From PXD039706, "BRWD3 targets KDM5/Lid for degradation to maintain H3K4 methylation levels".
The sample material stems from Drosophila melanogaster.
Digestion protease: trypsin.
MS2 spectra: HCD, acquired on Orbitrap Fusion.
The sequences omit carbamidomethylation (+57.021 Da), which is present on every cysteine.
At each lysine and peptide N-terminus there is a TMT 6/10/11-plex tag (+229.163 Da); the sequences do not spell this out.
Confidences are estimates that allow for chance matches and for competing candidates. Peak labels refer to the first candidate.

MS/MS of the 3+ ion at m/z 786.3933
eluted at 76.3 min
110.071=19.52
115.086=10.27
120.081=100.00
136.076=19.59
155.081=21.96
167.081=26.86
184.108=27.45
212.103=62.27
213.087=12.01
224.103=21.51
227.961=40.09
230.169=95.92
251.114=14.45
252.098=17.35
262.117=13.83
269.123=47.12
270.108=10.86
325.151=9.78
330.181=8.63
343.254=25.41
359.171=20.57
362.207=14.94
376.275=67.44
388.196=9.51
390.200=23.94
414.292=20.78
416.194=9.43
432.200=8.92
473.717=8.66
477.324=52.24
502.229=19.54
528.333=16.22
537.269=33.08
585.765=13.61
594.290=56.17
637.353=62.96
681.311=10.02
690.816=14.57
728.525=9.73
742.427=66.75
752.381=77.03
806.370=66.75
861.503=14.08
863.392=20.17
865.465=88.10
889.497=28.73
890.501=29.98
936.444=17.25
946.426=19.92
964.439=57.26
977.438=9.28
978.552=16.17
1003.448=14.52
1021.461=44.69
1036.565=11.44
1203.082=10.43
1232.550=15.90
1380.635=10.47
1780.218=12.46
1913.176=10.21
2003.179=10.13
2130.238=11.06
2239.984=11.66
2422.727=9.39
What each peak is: y1 376.28 | y2 477.32 | y3 637.35 | y4 752.38 | y5 865.47 | y6 978.55 | b1 390.20 | b2 537.27 | b3 594.29 | b5 806.37 | b6 863.39 | b7 964.44 | b8 1021.46 | b10 1232.55 | b7-H2O 946.43 | b8-H2O 1003.45 | a1 362.21 | a7 936.44 | internal GP 155.08 | internal PN-CO 184.11 | internal PN 212.10 | internal PD 213.09 | internal NF 262.12 | internal GPN 269.12 | internal GPD 270.11 | internal PNF 359.17 | internal GPNF 416.19 | imm F 120.08 | whole tag 230.17
Suggested sequence: CFGPDGTGPNFILDCTK
Confidence in the match: 99%
PTMs: only the fixed ones; Calculated monoisotopic mass: 2356.1597 Da; Cleavages seen: 14 of 16; Measured neutral mass: 2356.158 Da; Specificity: one end was not made by the enzyme; Stretches of unproven order: P4-D5, P9-N10